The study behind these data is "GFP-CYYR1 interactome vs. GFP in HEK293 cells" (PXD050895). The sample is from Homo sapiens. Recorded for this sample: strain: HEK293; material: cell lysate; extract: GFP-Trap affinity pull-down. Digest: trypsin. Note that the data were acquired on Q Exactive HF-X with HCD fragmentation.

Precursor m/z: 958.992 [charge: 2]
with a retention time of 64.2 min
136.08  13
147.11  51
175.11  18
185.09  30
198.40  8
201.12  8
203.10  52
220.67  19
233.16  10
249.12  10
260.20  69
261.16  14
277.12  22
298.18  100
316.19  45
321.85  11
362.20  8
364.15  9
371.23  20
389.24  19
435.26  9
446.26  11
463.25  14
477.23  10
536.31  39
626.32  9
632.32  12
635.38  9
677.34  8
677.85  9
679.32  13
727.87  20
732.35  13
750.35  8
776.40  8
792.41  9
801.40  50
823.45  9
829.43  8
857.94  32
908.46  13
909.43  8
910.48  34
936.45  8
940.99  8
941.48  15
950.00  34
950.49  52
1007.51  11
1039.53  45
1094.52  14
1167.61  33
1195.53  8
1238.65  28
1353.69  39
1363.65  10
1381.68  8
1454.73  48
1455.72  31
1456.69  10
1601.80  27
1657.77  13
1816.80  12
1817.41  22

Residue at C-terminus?
K (lysine).

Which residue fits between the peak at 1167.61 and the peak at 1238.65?
A gap of 71.04 fits alanine (A), residue mass 71.04.

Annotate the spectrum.
147.11 [y1+ +K]; 260.20 [y2+ +L]; 389.24 [y3+ +E]; 536.31 [y4+ +F]; 635.38 [y5+ +V]; 823.45 [y7+ +ST]; 910.48 [y8+ +S]; 1039.53 [y9+ +E]; 1167.61 [y10+ +K]; 1238.65 [y11+ +A]; 1353.69 [y12+ +D]; 677.34 [y12++]; 1454.73 [y13+ +T]; 727.87 [y13++]; 1601.80 [y14+ +F]; 801.40 [y14++]; 857.94 [y15++ +I]; 908.46 [y16++ +T]; 203.10 [b2+ +TT]; 316.19 [b3+ +I]; 463.25 [b4+ +F]; 679.32 [b6+ +TD]; 750.35 [b7+ +A]; 1007.51 [b9+ +KE]; 1094.52 [b10+ +S]; 1381.68 [b13+ +STV]; 1657.77 [b15+ +FE]; 371.23 [y3-H2O+]; 792.41 [y14-H2O++]; 185.09 [b2-H2O+]; 298.18 [b3-H2O+]; 732.35 [b7-H2O+]; 1363.65 [b13-H2O+]; 175.11 [a2+]; 435.26 [a4+]; 950.00 [precursor-H2O++]; 950.49 [precursor-NH3++]; 201.12 [internal TV]; 233.16 [internal IF-CO]; 249.12 [internal FT]; 261.16 [internal IF]; 277.12 [internal FE]; 362.20 [internal TIF]; 364.15 [internal FTD]; 477.23 [internal IFTD]

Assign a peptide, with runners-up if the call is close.
TTIFTDAKESSTVFELK (secure)

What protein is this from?
Elongin-B (ELOB, Q15370), residues 12 to 28.

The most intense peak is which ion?
m/z 298.18 corresponds to b3-H2O+, i.e. the first 3 residues (TTI), charge 1+ after loss of water.

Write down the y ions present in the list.
y1, y2, y3, y4, y5, y7, y8, y9, y10, y11, y12, y13, y14, y15 and y16.

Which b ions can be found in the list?
b2, b3, b4, b6, b7, b9, b10, b13 and b15.